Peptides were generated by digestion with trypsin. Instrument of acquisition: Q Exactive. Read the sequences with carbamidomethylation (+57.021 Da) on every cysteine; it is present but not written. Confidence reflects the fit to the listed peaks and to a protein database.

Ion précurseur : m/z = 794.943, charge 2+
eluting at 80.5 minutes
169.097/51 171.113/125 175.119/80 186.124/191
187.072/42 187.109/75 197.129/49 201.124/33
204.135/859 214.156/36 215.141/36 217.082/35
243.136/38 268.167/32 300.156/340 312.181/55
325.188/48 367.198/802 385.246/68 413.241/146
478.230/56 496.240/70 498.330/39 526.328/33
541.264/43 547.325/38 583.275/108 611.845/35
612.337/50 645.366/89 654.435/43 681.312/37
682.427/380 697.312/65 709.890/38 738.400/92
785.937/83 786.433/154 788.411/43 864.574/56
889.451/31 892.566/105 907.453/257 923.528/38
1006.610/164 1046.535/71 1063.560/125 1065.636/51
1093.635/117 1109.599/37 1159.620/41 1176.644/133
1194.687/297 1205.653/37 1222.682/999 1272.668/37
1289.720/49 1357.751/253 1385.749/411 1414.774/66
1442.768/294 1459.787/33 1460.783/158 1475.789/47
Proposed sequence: LGEILRPLNSEYGK
Match confidence: about even, 50%
Lower-ranked matches: LGELLRPLNSEYGK (about even, 50%)
Ions assigned (first sequence):
169.097/51[none] 171.113/125[b2] 175.119/80[none] 186.124/191[y2-H2O]
187.072/42[int. GE] 187.109/75[y2-NH3] 197.129/49[none] 201.124/33[none]
204.135/859[y2] 214.156/36[none] 215.141/36[int. EI-CO] 217.082/35[int. SE]
243.136/38[int. EI] 268.167/32[none] 300.156/340[b3] 312.181/55[none]
325.188/48[int. PLN] 367.198/802[y3] 385.246/68[a4] 413.241/146[b4]
478.230/56[y4-H2O] 496.240/70[y4] 498.330/39[a5] 526.328/33[b5]
541.264/43[int. PLNSE] 547.325/38[b10(2+)] 583.275/108[y5] 611.845/35[b11(2+)]
612.337/50[none] 645.366/89[y11(2+)] 654.435/43[a6] 681.312/37[none]
682.427/380[b6] 697.312/65[y6] 709.890/38[y12(2+)] 738.400/92[y13(2+)]
785.937/83[precursor-H2O(2+)] 786.433/154[precursor-NH3(2+)] 788.411/43[none] 864.574/56[a8]
889.451/31[y8-H2O] 892.566/105[b8] 907.453/257[y8] 923.528/38[none]
1006.610/164[b9] 1046.535/71[y9-NH3] 1063.560/125[y9] 1065.636/51[none]
1093.635/117[b10] 1109.599/37[none] 1159.620/41[y10-NH3] 1176.644/133[y10]
1194.687/297[a11] 1205.653/37[b11-NH3] 1222.682/999[b11] 1272.668/37[none]
1289.720/49[y11] 1357.751/253[a12] 1385.749/411[b12] 1414.774/66[a13]
1442.768/294[b13] 1459.787/33[none] 1460.783/158[none] 1475.789/47[y13]